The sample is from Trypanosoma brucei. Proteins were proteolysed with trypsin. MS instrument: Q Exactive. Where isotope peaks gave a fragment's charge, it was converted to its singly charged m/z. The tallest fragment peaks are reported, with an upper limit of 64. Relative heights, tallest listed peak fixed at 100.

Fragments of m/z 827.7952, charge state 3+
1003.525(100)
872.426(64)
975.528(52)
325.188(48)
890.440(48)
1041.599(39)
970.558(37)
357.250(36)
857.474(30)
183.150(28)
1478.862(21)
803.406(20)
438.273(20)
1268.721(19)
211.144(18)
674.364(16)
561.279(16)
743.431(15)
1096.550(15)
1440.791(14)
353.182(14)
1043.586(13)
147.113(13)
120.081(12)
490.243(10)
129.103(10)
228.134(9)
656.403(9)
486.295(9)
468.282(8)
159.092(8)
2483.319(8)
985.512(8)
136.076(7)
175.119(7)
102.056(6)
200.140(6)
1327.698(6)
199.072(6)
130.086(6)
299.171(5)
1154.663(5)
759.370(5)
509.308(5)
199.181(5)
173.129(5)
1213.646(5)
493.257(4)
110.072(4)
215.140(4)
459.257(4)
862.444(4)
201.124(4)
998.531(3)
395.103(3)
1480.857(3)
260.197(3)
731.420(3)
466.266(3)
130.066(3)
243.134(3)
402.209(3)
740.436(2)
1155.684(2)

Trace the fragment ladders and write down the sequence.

Converting the precursor at m/z 827.7952 (3+) to neutral mass gives 2480.364 Da.

y series read C-terminus first; origin at water plus a proton (19.018):
y1 147.113: +128.095 = K
y2 260.197: +113.084 = L/I
y3 357.250: +97.053 = P
y4 486.295: +129.045 = E
y6 656.403: +170.108 = a gap that fits A + V, or G + L/I (order open)
y7 743.431: +87.028 = S
y8 857.474: +114.043 = N
y9 970.558: +113.084 = L/I
y10 1041.599: +71.041 = A
y12 1268.721: +227.122 = a gap that fits A + R, or L/I + N, or Q + V (order open)
y14 1478.862: +210.141 = a gap that fits L/I + P (order open)
MH+ minus the last y ion: 1002.51 = an open gap

b series, read from the N-terminus, beginning at a proton (1.007):
b? 490.243: +489.236 = an open gap
b? 561.279: +71.036 = A
b? 674.364: +113.085 = L/I
b? 803.406: +129.042 = E
b? 890.440: +87.034 = S
b? 1003.525: +113.085 = L/I
b? 1213.646: +210.121 = a gap that fits L/I + P (order open)
b? 1327.698: +114.052 = N
b? 1440.791: +113.093 = L/I

Together the steps give [489.236]ALESL[210.121]NLALNS[170.108]EPLK, with each open stretch written as its mass. L stands for leucine or isoleucine, which have the same mass.

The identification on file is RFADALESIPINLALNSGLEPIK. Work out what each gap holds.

RFAD accounts for the 489.236 gap (calc. 489.234).
PI accounts for the 210.121 gap (calc. 210.137).
GL accounts for the 170.108 gap (calc. 170.106).
The peptide's calculated mass is 2480.364 Da.

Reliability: 99%
Fragment ions:
imm. E: 102.06
imm. F: 120.08
y1-H2O: 129.10
y1-NH3: 130.09
y1: 147.11
internal SI-CO: 173.13
internal IP-CO: 183.15
internal IN-CO: 200.14
internal SI: 201.12
internal IP: 211.14
internal LE-CO: 215.14
internal IN: 228.13
internal LE: 243.13
y2: 260.20
internal NLA: 299.17
internal PIN: 325.19
y3: 357.25
b7²⁺: 402.21
internal IPIN: 438.27
y4-H2O: 468.28
y4: 486.30
b4: 490.24
b9-H2O²⁺: 493.26
internal PINLA: 509.31
b5: 561.28
y6: 656.40
b6: 674.36
y14-NH3²⁺: 731.42
y7: 743.43
b7: 803.41
y8: 857.47
a8: 862.44
b8-H2O: 872.43
b8: 890.44
y9: 970.56
a9: 975.53
b9-H2O: 985.51
b9: 1003.53
y10: 1041.60
b11: 1213.65
y12: 1268.72
b12: 1327.70
b13: 1440.79
y14: 1478.86